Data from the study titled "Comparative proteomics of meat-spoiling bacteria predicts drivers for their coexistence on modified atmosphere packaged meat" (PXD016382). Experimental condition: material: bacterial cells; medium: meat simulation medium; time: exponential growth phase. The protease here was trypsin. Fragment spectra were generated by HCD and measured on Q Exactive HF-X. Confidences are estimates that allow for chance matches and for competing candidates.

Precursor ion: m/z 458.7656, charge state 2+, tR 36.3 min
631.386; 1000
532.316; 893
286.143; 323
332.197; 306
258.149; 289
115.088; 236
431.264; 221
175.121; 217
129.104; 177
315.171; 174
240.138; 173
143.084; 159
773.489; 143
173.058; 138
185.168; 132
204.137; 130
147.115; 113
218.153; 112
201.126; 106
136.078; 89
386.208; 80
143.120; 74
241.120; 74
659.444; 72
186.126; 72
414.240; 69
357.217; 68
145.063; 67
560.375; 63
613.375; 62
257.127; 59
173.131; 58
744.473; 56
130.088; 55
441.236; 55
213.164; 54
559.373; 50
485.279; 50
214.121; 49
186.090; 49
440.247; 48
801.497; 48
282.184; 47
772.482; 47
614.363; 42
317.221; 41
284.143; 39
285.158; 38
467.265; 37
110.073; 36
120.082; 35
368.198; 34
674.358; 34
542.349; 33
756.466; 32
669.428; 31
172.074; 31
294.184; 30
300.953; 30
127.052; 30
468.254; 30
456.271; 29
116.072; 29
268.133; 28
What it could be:
1) N(+0.98)GIVTVNAK - 0.99
PTMs: deamidation on N1
Elemental formula: C39H69N11O14
Error: +15.4 ppm
Share of listed intensity explained: 66%
Protein match: Chaperone protein DnaK (dnaK, A0A1D2KP24)
Protein's organism: Brochothrix thermosphacta
Stretches of unproven order: none
Annotation:
129.104	y1-H2O
130.088	y1-NH3
145.063	a2
147.115	y1
173.058	b2
185.168	int(IV-CO)
186.090	int(NA)
186.126	int(VN-CO)
201.126	y2-NH3
213.164	int(IV)
214.121	int(VN)
218.153	y2
258.149	a3
268.133	b3-H2O
285.158	int(VNA)
286.143	b3
315.171	y3-NH3
332.197	y3
386.208	int(TVNA)
414.240	y4-NH3
431.264	y4
468.254	b5-H2O
532.316	y5
613.375	y6-H2O
614.363	y6-NH3
631.386	y6
744.473	y7
801.497	y8